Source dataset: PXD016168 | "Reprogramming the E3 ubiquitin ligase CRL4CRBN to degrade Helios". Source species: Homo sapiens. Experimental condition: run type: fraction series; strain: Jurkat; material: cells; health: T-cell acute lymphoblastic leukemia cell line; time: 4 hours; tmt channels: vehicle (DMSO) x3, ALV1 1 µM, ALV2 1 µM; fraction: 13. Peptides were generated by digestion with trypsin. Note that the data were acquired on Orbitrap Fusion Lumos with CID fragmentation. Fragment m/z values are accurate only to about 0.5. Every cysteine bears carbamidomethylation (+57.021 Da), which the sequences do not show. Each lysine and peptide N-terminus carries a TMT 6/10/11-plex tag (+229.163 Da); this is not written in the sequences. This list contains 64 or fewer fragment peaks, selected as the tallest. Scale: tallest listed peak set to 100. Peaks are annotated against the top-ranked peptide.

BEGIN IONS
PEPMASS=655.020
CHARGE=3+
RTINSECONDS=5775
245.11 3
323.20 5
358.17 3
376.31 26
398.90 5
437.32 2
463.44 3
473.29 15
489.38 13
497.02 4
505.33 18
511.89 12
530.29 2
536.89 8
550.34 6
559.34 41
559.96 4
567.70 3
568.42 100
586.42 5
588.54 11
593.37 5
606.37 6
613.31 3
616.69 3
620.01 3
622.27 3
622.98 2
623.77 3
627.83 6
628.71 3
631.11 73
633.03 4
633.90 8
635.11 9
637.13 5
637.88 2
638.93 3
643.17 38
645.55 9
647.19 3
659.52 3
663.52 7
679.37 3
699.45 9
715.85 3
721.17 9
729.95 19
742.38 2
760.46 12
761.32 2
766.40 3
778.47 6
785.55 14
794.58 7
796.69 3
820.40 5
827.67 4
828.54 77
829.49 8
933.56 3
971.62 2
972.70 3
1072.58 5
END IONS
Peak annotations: {"y1": 376.31, "b6++": 463.44, "y2": 505.33, "b7++": 536.89, "y8-H2O++": 559.34, "y8++": 568.42, "b3": 586.42, "b8++": 593.37, "y3": 606.37, "y9++": 633.03, "y4": 663.52, "b10++": 679.37, "b4": 699.45, "b11-H2O++": 721.17, "b11++ or y11-H2O++": 729.95, "y5-H2O": 760.46, "y5-H2O 13C": 761.32, "y5": 778.47, "b12-H2O++": 785.55, "b5": 828.54, "b5 13C": 829.49, "b7": 1072.58}
Putative peptide: EQVLEPM[+15.9949]LN[+0.9840]GTEK - high
Molecular formula: C79[13C]8H145N17[15N]2O29S
Cleavages seen: 10 of 12
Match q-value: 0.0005